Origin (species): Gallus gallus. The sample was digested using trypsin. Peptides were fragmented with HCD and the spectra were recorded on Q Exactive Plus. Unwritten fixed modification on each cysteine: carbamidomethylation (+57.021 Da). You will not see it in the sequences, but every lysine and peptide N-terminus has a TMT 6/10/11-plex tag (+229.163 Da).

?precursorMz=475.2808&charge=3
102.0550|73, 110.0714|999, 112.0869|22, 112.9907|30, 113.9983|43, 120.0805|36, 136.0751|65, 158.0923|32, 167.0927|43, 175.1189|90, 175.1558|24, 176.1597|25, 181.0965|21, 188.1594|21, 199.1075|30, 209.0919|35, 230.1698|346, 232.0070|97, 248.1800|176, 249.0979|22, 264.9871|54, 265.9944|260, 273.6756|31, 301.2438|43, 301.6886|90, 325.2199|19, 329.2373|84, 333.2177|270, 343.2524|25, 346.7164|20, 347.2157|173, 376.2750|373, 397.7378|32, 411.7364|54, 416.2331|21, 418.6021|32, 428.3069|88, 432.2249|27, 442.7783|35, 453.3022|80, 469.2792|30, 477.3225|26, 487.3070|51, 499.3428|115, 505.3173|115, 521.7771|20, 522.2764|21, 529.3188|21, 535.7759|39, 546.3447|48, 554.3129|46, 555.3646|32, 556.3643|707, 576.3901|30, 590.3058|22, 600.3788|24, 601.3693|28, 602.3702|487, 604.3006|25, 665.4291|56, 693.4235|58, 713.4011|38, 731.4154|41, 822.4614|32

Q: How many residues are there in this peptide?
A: Peptide length = 9 residues.

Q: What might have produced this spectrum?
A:
- VVAGHEPEK, probability 0.99

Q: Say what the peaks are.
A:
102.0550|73 Imm-E, 110.0714|999 Imm-H, 112.0869|22 ?, 112.9907|30 ?, 113.9983|43 ?, 120.0805|36 ?, 136.0751|65 ?, 158.0923|32 ?, 167.0927|43 ?, 175.1189|90 ?, 175.1558|24 ?, 176.1597|25 ?, 181.0965|21 ?, 188.1594|21 ?, 199.1075|30 ?, 209.0919|35 ?, 230.1698|346 cleaved tag, 232.0070|97 ?, 248.1800|176 ?, 249.0979|22 ?, 264.9871|54 ?, 265.9944|260 ?, 273.6756|31 ?, 301.2438|43 a1, 301.6886|90 y3(2+), 325.2199|19 ?, 329.2373|84 b1, 333.2177|270 ?, 343.2524|25 ?, 346.7164|20 ?, 347.2157|173 b5(2+), 376.2750|373 y1, 397.7378|32 ?, 411.7364|54 b6(2+), 416.2331|21 ?, 418.6021|32 ?, 428.3069|88 b2, 432.2249|27 ?, 442.7783|35 ?, 453.3022|80 ?, 469.2792|30 parent-H2O(3+), 477.3225|26 ?, 487.3070|51 y2-H2O, 499.3428|115 b3, 505.3173|115 y2, 521.7771|20 ?, 522.2764|21 ?, 529.3188|21 ?, 535.7759|39 ?, 546.3447|48 ?, 554.3129|46 ?, 555.3646|32 ?, 556.3643|707 b4, 576.3901|30 ?, 590.3058|22 ?, 600.3788|24 ?, 601.3693|28 ?, 602.3702|487 y3, 604.3006|25 ?, 665.4291|56 a5, 693.4235|58 b5, 713.4011|38 y4-H2O, 731.4154|41 y4, 822.4614|32 b6

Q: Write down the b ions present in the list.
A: b1, b2, b3, b4, b5 and b6.

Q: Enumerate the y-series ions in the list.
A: y1, y2, y3 and y4.

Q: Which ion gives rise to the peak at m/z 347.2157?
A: At m/z 347.2157 the ion is b5(2+), which denotes the first 5 residues (VVAGH), charge 2+.